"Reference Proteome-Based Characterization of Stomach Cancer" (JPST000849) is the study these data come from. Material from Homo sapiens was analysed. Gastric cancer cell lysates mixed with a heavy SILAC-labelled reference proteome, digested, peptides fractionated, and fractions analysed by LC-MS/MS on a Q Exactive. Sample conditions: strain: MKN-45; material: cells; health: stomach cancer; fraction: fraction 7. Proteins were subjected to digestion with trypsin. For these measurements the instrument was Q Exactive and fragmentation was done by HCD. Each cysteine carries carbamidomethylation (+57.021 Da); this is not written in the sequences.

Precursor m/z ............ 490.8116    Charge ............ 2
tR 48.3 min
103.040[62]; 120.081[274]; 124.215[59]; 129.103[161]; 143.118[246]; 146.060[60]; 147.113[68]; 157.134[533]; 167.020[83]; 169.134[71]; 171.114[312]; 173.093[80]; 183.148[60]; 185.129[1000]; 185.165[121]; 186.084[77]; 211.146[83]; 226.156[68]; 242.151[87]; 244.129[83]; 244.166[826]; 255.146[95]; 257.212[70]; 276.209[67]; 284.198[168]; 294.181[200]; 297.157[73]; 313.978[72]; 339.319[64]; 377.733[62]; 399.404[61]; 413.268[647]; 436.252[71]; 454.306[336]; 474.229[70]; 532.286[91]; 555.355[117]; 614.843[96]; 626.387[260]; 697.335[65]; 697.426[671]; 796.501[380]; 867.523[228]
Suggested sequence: IAVAATPIPK
Chance of being right: 0.99
Modified residues: none | Chemical formula: C46H81N11O12 | Calculated mass: 979.6066 Da | Matched intensity: 69% | From protein: Dipeptidyl peptidase 1 (CTSC, P53634) | Position in protein: 453-462 | Protein's organism: Homo sapiens | Specificity: one end was not made by the enzyme
Fragment assignments: 129.103 y1-H2O, 143.118 internal AV-CO, 147.113 y1, 157.134 a2, 171.114 internal AV, 173.093 internal AT, 183.148 internal PI-CO, 185.129 b2, 211.146 internal PI, 226.156 y2-H2O, 242.151 internal AVA, 244.129 internal AAT, 244.166 y2, 284.198 b3, 454.306 y4, 555.355 y5, 626.387 y6, 697.426 y7, 796.501 y8, 867.523 y9